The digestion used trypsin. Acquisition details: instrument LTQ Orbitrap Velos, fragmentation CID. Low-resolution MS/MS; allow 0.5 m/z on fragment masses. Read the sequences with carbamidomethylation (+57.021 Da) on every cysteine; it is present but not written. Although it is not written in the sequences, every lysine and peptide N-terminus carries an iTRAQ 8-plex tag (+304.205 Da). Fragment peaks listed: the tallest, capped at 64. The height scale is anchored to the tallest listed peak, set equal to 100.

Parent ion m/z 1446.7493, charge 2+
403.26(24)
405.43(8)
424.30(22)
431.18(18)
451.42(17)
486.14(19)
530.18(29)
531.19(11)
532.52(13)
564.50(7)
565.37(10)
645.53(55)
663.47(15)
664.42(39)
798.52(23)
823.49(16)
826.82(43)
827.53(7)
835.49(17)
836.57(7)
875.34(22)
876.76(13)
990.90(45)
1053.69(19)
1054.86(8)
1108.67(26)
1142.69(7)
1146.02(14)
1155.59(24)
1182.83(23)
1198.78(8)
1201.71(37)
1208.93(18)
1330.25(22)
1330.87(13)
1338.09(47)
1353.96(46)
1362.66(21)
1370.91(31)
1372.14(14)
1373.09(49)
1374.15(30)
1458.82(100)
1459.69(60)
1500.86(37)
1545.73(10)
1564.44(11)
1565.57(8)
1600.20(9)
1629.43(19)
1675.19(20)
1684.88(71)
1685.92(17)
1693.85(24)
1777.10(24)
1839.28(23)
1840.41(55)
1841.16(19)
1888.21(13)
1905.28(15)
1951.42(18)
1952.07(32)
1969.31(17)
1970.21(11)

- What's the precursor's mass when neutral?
  First m/z − 1.00728, then × 2: 2891.484 Da.

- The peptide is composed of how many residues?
  A total of 20 residues.

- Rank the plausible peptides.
  #1 TGEAYVQFEEPEM(ox)ANQALLK - 99%

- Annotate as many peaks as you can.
  y(1) = 451.42, b(4)-H2O = 645.53, b(4) = 663.47, b(5) = 826.82, y(5) = 876.76, y(6) = 990.90, b(7) = 1053.69, b(7) isotope = 1054.86, b(8)-H2O = 1182.83, y(8) = 1208.93, y(9) = 1338.09, b(10) = 1458.82, b(10) isotope = 1459.69, y(12)-H2O = 1675.19, b(12) = 1684.88, b(12) isotope = 1685.92, y(13) = 1840.41

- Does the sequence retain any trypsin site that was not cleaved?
  Missed sites: 0.

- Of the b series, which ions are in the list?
  b4, b5, b7, b10 and b12.

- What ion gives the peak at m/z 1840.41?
  The peak at m/z 1840.41 is the ion y(13), which here means the last 13 residues (FEEPEMANQALLK), charge 1+.